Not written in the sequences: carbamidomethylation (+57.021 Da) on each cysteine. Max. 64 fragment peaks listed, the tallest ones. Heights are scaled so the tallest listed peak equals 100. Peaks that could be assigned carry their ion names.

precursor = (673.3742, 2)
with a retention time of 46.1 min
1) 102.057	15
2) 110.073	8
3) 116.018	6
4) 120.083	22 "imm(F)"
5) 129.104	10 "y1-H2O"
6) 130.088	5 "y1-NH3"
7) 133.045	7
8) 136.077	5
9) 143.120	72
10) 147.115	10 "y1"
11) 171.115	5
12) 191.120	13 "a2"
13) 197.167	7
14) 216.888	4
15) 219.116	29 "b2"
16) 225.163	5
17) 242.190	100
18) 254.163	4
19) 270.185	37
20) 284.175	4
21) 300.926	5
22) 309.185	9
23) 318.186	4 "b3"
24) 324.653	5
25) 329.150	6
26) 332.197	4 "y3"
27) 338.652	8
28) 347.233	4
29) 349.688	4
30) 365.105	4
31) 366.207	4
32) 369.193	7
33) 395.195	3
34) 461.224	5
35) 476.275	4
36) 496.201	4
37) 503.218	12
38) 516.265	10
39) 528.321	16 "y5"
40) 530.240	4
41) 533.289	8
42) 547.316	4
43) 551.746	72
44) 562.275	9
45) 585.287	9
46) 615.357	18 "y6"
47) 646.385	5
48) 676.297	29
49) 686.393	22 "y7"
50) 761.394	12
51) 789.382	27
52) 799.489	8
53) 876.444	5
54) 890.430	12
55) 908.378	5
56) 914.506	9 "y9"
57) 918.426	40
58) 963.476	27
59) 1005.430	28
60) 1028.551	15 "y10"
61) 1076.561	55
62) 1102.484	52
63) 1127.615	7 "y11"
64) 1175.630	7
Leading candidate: FAVNDLASPVNAK
Confidence: 0.90
Molecular formula: C60H96N16O19; Calculated monoisotopic mass: 1344.7038 Da; Mass error: +22.3 ppm; Share of listed intensity explained: 19%; Organism: Carnobacterium divergens; Neutral mass: 1344.734 Da; Order taken from the database: F1-A2, D5-L6, P9-V10, N11-A12

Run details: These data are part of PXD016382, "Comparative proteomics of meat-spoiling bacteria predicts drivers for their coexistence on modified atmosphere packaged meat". Sample conditions: material: bacterial cells; medium: meat simulation medium; time: exponential growth phase. Protease: trypsin. Instrument and fragmentation method: Q Exactive HF-X, HCD.